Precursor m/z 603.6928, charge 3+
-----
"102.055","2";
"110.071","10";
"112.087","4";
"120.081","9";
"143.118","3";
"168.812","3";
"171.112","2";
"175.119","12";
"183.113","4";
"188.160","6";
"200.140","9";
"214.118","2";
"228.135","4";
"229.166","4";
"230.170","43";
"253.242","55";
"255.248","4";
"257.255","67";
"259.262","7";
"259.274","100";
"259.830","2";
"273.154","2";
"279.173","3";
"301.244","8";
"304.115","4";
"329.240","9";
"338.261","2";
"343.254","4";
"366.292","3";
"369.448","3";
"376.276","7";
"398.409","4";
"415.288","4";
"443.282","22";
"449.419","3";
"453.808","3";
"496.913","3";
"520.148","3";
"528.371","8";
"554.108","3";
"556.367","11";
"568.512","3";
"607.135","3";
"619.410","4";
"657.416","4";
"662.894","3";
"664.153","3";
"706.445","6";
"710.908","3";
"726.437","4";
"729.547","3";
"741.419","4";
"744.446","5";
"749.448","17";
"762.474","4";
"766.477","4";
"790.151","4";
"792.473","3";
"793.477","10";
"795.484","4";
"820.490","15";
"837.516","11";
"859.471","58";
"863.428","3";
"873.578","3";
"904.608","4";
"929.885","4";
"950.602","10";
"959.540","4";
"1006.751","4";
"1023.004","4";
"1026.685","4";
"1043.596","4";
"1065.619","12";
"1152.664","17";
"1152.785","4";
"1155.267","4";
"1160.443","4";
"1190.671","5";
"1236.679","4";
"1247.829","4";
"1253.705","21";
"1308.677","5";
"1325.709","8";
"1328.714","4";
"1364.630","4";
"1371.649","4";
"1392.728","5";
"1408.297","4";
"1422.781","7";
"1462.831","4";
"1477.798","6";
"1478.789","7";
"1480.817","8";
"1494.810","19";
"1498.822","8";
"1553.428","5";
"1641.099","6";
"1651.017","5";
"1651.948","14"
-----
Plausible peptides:
1) [+229.1629]-VNLTSDIAFSK[+229.1629]R | 0.99
PTMs: a TMT 6/10/11-plex tag on the N-terminus and a TMT 6/10/11-plex tag on K11 | Theoretical neutral mass: 1808.0562 Da | Explained intensity: 38% | Cleavages seen: 10 of 11 | Organism: Mytilus galloprovincialis | Precursor neutral mass: 1808.057 Da | Stretches of unproven order: S10-K11
What each peak is: 112.09 is imm. R-NH3; 120.08 is imm. F; 175.12 is y(1); 230.17 is cleaved tag; 301.24 is a(1); 304.12 is TSD internal; 329.24 is b(1); 415.29 is a(2); 443.28 is b(2); 528.37 is a(3); 556.37 is b(3); 619.41 is y(3); 657.42 is b(4); 726.44 is b(5)-H2O; 744.45 is b(5); 749.45 is y(4)-NH3; 766.48 is y(4); 820.49 is y(5)-NH3; 837.52 is y(5); 859.47 is b(6); 950.60 is y(6); 1043.60 is b(8); 1065.62 is y(7); 1152.66 is y(8); 1190.67 is b(9); 1236.68 is y(9)-NH3; 1253.71 is y(9); 1462.83 is y(11)-H2O

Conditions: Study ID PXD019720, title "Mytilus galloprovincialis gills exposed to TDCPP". The sample analysed here came from Mytilus galloprovincialis. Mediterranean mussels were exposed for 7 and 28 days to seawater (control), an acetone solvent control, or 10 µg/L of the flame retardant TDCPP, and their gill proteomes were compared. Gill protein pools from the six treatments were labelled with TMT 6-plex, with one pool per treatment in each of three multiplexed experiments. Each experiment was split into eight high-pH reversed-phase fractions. Conditions of this sample: run type: fraction series; material: gills; mixed conditions: control, solvent control (acetone) and TDCPP 10 µg/L at 7 and 28 days; extract: high pH reversed-phase peptide fraction; fraction: fraction 7. Peptides were generated by digestion with trypsin. Data were collected on LTQ Orbitrap Elite.